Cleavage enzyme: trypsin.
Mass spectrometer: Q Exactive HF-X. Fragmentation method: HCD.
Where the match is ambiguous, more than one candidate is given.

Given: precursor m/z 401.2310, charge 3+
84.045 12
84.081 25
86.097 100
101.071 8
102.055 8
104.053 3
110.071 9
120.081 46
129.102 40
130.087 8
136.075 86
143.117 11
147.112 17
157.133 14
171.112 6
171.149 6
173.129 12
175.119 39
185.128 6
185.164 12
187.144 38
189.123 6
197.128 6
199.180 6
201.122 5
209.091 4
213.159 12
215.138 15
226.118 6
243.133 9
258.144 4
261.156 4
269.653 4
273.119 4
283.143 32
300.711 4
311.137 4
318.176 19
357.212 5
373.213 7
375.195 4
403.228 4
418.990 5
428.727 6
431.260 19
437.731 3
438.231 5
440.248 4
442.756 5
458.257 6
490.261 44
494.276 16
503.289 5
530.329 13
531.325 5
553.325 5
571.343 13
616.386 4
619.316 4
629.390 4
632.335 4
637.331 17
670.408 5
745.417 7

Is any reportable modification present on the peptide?
No modification to report.

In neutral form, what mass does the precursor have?
Evaluating 3 × (m/z − 1.00728) gives 1200.671 Da.

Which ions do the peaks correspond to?
  84.05 Imm-E-H2O
  84.08 Imm-K-NH3
  86.10 Imm-L/I
  102.06 Imm-E
  175.12 y1+
  187.14 a2+
  197.13 b2-H2O+
  215.14 b2+
  373.21 y6++
  375.20 y3+
  428.73 y7-H2O++
  437.73 y7++
  494.28 y8++
  503.29 y4+
  632.34 y5+
  745.42 y6+

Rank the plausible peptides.
TLLELEKAER
Posterior probability: 0.99
Other contenders: none
Probably co-isolated: KEVTIVVLGNK [z=3] - y1+ 147.11, b2+ 258.14, y2+ 261.16, y3+ 318.18, b3+ 357.21, y4+ 431.26, b4+ 458.26, y5+ 530.33, b5+ 571.34, b6+ 670.41